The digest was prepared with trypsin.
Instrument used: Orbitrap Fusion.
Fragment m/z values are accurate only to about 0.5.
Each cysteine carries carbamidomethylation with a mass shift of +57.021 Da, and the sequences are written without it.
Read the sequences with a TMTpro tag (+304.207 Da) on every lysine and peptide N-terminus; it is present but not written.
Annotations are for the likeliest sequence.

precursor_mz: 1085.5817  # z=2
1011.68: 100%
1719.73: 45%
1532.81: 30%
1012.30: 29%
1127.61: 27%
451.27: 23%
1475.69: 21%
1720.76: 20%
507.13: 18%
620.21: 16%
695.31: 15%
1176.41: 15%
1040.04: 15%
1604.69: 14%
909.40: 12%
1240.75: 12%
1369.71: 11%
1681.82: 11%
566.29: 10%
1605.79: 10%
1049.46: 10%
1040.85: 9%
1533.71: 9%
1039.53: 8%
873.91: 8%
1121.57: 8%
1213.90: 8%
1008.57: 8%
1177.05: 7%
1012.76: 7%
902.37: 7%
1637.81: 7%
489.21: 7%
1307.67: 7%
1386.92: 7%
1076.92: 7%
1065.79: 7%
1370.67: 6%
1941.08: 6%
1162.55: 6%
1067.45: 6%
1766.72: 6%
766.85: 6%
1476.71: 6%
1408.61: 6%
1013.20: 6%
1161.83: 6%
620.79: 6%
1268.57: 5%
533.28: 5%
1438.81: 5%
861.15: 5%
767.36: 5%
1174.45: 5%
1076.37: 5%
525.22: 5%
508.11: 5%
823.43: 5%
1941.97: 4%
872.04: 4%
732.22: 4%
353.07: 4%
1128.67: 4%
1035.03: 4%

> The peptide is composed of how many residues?
Number of residues: 17.

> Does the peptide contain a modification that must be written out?
No reportable modification.

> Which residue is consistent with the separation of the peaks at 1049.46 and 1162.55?
Difference 113.09, in line with leucine or isoleucine (L/I) (residue mass 113.08).

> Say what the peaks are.
489.21 y4
525.22 y9++
533.28 b2
732.22 y6
902.37 y8
909.40 b6
1008.57 b7
1049.46 y9
1121.57 b8
1162.55 y10
1240.75 a9
1268.57 b9
1307.67 b10-H2O
1408.61 y12
1438.81 b11
1637.81 y15
1681.82 b13
1766.72 y16

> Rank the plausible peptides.
VEGTAFVIFGIQDGEQR
Posterior probability: 0.99
Could also be: n/a

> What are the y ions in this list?
y4, y6, y8, y9, y10, y12, y15 and y16.